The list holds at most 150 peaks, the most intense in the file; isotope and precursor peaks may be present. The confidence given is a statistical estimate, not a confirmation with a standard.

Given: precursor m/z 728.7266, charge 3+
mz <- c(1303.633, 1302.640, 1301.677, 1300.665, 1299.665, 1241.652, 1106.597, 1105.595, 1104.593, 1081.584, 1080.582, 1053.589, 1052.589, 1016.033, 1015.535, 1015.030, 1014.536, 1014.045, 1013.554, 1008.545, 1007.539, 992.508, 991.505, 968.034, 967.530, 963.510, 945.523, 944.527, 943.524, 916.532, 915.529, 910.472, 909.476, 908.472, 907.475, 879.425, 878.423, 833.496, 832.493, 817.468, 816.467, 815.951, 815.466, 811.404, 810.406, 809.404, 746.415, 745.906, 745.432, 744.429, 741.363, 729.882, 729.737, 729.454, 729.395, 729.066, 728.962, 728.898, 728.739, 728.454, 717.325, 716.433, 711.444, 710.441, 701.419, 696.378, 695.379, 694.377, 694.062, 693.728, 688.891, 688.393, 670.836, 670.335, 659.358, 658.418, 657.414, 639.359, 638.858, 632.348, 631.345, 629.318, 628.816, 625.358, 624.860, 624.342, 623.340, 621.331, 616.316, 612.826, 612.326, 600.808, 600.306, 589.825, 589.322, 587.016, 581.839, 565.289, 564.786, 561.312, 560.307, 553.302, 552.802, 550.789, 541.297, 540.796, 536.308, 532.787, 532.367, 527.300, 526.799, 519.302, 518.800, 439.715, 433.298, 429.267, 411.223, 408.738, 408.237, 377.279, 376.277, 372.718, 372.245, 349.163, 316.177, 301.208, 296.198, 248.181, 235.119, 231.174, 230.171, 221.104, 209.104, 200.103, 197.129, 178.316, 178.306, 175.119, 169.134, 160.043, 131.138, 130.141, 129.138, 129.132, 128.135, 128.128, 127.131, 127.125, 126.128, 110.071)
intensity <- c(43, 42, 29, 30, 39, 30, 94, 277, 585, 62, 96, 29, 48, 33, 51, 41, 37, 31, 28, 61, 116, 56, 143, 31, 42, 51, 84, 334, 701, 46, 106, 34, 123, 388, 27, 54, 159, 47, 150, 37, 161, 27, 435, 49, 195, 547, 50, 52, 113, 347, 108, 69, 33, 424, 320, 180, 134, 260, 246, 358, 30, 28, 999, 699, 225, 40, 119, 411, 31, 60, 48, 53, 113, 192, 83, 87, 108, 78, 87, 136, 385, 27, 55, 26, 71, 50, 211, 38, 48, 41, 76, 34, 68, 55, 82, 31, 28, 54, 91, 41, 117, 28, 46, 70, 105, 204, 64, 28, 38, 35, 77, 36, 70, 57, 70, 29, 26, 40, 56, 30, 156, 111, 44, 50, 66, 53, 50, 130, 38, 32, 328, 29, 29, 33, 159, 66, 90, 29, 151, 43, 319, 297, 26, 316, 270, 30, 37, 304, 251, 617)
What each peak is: y1 (376.28), y2 (536.31), y3 (623.34), y4 (694.38), y5 (809.40), y6 (908.47), y7 (1007.54), y8 (1104.59), y8++ (552.80), y9 (1241.65), y9++ (621.33), b1 (301.21), b2 (372.25), b3 (429.27), b4 (560.31), b5 (631.35), b6 (744.43), b7 (815.47), b8 (943.52), b9 (1080.58), b9++ (540.80), b10++ (589.32), b11++ (638.86), b12++ (688.39), b13++ (745.91), y9-H2O++ (612.33), a6 (716.43), a8 (915.53), a9 (1052.59), PV-CO internal (169.13), PV internal (197.13), AQ internal (200.10), HP internal (235.12), PVV internal (296.20), PVVN[+0.9840] internal (411.22), imm. H (110.07), tag ion (230.17), reporter ion (126.13), reporter ion (127.13), reporter ion (127.13), reporter ion (128.13), reporter ion (128.14), reporter ion (129.13), reporter ion (129.14), reporter ion (130.14), reporter ion (131.14), tag ion 13C (231.17), y1 13C (377.28), b9++ 13C (541.30), y8++ 13C (553.30), b4 13C (561.31), b10++ 13C (589.83), y9-H2O++ 13C (612.83), y3 13C (624.34), b5 13C (632.35), b11++ 13C (639.36), b12++ 13C (688.89), y4 13C (695.38), y4 13C2 (696.38), b6 13C (745.43), y5 13C (810.41), y5 13C2 (811.40), b7 13C (816.47), b7 13C2 (817.47), y6 13C (909.48), y6 13C2 (910.47), a8 13C (916.53), b8 13C (944.53), b8 13C2 (945.52), y7 13C (1008.55), a9 13C (1053.59), b9 13C (1081.58), y8 13C (1105.60), y8 13C2 (1106.60)
Candidates, best first:
* [+229.1629]-AAGMALAQHPVVN[+0.9840]ASC[+57.0215]K[+229.1629]: 99%
Formula: C88[13C]8H160N24[15N]2O27S2
Calculated monoisotopic mass: 2183.1597 Da
Share of listed intensity explained: 59%
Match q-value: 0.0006
Observed mass: 2183.158 Da

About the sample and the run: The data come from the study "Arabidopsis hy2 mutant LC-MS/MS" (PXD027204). Biological source: Arabidopsis thaliana. Digested with trypsin. Acquisition: HCD on Orbitrap Fusion Lumos.